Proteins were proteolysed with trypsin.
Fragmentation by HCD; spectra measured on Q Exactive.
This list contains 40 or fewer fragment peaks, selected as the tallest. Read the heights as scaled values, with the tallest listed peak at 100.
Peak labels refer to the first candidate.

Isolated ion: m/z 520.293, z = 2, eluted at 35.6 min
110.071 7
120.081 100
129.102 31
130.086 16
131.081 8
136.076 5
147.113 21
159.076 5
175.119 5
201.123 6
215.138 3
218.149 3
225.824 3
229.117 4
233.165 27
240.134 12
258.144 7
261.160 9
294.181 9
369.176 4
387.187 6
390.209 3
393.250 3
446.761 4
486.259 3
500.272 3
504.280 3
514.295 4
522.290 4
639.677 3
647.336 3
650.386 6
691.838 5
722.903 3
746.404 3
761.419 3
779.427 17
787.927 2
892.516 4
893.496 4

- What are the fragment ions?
  120.081	imm. F
129.102	y1-H2O+
233.165	a2+
147.113	y1+
779.427	y6+
130.086	y1-NH3+
240.134	int EK-H2O
294.181	y2+
261.160	b2+
258.144	int EK
650.386	y5+
201.123	int EV-CO
387.187	int EKE
229.117	int EV
446.761	y7++
522.290	y4+
892.516	y7+
369.176	int EKE-H2O
647.336	b5+
486.259	int EKEV
500.272	int LEKE
761.419	y6-H2O+
504.280	y4-H2O+
746.404	b6+
393.250	y3+

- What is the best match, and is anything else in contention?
  FLEKEVFK
Certainty: 99%
Competing matches: none close

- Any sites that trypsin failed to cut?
  Cleavage did not occur after K4; the total is 1.

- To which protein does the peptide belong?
  Protein polybromo-1 (PBRM1, Q86U86), residues 1012 to 1019.

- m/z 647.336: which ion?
  Identity of m/z 647.336: b5+ - the first 5 residues (FLEKE), charge 1+.

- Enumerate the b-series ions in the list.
  b2, b5 and b6.